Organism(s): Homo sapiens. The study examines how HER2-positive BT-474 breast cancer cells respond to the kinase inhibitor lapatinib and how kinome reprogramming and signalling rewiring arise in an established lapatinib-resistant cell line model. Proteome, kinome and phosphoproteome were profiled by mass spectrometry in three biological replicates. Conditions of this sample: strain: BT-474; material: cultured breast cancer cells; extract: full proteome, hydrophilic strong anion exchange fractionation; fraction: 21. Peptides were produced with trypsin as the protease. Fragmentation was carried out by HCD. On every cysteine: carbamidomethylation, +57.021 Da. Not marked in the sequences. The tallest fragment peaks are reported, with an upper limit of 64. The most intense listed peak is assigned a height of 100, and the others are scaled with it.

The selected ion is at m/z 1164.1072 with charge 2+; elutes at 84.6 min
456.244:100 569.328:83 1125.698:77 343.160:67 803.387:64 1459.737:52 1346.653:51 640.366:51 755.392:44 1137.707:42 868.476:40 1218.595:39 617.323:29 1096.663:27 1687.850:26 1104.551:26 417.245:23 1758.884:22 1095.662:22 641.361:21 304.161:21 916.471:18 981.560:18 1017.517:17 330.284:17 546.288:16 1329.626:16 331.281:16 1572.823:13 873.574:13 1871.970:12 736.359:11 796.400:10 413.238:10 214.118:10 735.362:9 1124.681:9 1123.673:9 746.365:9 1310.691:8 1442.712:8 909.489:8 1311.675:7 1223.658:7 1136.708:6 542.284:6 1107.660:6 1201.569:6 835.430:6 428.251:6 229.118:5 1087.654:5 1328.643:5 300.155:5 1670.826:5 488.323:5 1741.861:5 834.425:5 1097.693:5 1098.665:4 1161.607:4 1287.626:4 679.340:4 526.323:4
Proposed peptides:
1) (+43.01)-AVEILADIIQNSTLGEAEIER (confidence 0.99)
Modified residues: carbamylation on the N-terminus
Elemental formula: C99H167N27O37
Calculated mass: 2326.2016 Da
Precursor error: -0.8 ppm
Explained intensity: 73%
Bonds covered: 18 of 20
Protein's organism: Homo sapiens
Neutral mass: 2326.200 Da
Order not shown by the fragments: A1-V2, E20-R21
Ion assignments: [(214.12, "b(2)"), (229.12, "internal VE"), (300.16, "internal LAD"), (304.16, "y(2)"), (343.16, "b(3)"), (413.24, "internal ILAD"), (417.25, "y(3)"), (428.25, "a(4)"), (456.24, "b(4)"), (546.29, "y(4)"), (569.33, "b(5)"), (617.32, "y(5)"), (640.37, "b(6)"), (746.37, "y(6)"), (755.39, "b(7)"), (803.39, "y(7)"), (835.43, "y(15)-H2O++"), (868.48, "b(8)"), (916.47, "y(8)"), (981.56, "b(9)"), (1017.52, "y(9)"), (1104.55, "y(10)"), (1201.57, "y(11)-NH3"), (1218.60, "y(11)"), (1223.66, "b(11)"), (1310.69, "b(12)"), (1328.64, "y(12)-H2O"), (1329.63, "y(12)-NH3"), (1346.65, "y(12)"), (1442.71, "y(13)-NH3"), (1459.74, "y(13)"), (1572.82, "y(14)"), (1670.83, "y(15)-NH3"), (1687.85, "y(15)"), (1741.86, "y(16)-NH3"), (1758.88, "y(16)"), (1871.97, "y(17)")]